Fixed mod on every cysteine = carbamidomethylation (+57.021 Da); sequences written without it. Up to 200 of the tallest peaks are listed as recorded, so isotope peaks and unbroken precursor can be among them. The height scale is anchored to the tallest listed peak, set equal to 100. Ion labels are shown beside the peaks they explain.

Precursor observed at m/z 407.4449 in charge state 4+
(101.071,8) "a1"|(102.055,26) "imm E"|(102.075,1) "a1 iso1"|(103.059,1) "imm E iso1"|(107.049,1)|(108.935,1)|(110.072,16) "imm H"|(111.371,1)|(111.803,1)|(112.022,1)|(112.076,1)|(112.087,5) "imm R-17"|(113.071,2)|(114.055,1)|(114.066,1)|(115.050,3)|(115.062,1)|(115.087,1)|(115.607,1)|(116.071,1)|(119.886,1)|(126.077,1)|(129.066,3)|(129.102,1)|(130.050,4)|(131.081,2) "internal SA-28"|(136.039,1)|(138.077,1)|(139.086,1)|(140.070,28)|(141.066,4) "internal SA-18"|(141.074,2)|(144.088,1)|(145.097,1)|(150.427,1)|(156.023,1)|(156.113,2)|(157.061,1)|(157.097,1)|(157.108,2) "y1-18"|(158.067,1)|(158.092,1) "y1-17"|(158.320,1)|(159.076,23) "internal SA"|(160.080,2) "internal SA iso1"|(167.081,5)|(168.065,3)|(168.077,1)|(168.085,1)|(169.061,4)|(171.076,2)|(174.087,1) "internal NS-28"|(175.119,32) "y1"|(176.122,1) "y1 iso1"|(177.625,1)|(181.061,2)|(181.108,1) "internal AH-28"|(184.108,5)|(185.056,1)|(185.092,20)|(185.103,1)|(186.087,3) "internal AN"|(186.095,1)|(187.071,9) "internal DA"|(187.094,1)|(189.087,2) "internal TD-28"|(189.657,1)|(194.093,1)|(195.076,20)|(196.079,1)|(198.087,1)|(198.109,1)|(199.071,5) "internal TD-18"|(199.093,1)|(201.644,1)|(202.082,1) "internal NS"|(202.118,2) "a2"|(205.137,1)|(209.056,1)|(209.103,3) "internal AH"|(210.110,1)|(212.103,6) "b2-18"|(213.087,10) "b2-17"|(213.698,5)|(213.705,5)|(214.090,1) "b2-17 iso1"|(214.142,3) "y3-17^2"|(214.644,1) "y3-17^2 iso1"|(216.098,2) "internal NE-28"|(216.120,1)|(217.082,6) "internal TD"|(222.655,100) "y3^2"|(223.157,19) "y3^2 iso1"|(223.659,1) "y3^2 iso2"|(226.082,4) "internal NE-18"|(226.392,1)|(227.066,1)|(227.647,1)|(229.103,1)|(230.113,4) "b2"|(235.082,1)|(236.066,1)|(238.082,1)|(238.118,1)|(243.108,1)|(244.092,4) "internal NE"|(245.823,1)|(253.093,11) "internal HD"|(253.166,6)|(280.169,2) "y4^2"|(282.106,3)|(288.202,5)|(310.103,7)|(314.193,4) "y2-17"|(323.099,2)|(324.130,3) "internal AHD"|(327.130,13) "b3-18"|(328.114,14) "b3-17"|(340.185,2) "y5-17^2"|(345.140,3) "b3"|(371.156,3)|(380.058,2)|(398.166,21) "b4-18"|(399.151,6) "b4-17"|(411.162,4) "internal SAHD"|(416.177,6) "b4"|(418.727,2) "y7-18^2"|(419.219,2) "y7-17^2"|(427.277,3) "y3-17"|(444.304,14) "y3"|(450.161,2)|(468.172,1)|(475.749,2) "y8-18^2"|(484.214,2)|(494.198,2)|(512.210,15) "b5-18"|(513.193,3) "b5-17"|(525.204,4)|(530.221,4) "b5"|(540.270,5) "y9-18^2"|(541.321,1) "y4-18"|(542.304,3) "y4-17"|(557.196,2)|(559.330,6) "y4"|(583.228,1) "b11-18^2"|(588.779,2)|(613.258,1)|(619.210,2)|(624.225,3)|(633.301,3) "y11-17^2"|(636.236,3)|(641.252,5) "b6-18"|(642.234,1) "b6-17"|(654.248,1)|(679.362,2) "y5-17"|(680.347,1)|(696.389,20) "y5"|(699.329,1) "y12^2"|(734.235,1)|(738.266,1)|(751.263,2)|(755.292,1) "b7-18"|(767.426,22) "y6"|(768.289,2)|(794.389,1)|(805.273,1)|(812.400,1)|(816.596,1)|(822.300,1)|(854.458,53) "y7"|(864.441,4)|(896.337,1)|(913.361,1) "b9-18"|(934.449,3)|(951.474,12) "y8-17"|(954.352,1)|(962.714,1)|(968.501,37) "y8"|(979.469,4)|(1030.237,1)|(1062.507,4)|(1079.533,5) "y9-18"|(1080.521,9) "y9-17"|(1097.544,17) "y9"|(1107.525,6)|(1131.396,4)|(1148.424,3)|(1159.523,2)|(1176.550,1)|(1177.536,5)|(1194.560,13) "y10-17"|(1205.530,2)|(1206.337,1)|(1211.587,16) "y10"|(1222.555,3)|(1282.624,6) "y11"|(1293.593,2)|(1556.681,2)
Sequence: QTDANENSAHDIRR (prob. 0.99)
Mods: none | Formula: C63H103N25O26 | Theoretical neutral mass: 1625.7506 Da | Bond coverage: 11 of 13 | From protein: Phycobilisome 8.9 kDa linker polypeptide, phycocyanin-associated, rod (cpcD, P73202) | Position in protein: 29-42 | Observed mass: 1625.750 Da | Residues the ladder does not order: Q1-T2, I12-R13

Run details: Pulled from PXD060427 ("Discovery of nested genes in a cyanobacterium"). The sample was taken from Synechocystis sp. PCC 6803. The study combined ribosome profiling and deep proteomics to identify nested genes in the cyanobacterium Synechocystis sp. PCC 6803. FLAG-tagged proteins, including nested-gene products and their host-gene products, with sfGFP-FLAG as control, were expressed from a rhamnose-inducible plasmid and subjected to anti-FLAG co-immunoprecipitation in triplicate. Sample details: strain: PCC 6803; material: cells; genotype: wild type with plasmid pVZ322S expressing Chr1_116115-3xFLAG; treatment: bait: Chr1_116115-3xFLAG; time: 24 h after rhamnose induction; medium: CD medium (high-density cultivation); extract: anti-FLAG co-immunoprecipitation eluate. Protein cleavage by trypsin. MS/MS acquired on Q Exactive HF. Charge deconvolution was applied to those fragments whose charge was readable.